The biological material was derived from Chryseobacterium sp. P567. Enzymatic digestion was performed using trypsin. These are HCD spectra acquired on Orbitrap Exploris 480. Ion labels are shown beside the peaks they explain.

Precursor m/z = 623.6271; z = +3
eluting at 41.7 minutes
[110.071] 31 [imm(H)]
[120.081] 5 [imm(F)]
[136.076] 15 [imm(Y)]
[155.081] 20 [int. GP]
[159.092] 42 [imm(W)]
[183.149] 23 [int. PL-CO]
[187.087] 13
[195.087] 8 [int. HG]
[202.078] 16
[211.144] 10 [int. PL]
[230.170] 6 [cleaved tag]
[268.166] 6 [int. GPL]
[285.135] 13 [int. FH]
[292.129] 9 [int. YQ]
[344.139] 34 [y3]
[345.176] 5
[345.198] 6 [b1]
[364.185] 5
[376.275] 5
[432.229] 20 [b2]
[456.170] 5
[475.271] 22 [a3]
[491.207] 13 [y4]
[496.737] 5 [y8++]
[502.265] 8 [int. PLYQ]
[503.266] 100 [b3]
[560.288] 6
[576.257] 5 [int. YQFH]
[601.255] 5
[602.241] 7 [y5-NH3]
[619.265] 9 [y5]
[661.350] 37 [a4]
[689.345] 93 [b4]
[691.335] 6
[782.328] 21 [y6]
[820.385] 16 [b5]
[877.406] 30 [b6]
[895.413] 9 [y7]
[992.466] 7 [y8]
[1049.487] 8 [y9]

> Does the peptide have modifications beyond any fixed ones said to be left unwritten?
Modified: yes (a TMT 6/10/11-plex tag on the N-terminus).

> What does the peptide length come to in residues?
The peptide is 14 residues long.

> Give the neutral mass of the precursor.
In daltons, 1867.859, from (m/z − 1.00728) × 3.

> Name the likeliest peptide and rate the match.
  [TMT6plex]-DSAWMGPLYQFHGM: 99%

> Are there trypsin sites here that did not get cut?
None were missed.

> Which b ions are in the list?
b1, b2, b3, b4, b5 and b6.

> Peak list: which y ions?
y3, y4, y5, y6, y7, y8 and y9.

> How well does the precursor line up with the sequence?
m/z (calc) = 623.6269; error = +0.3 ppm.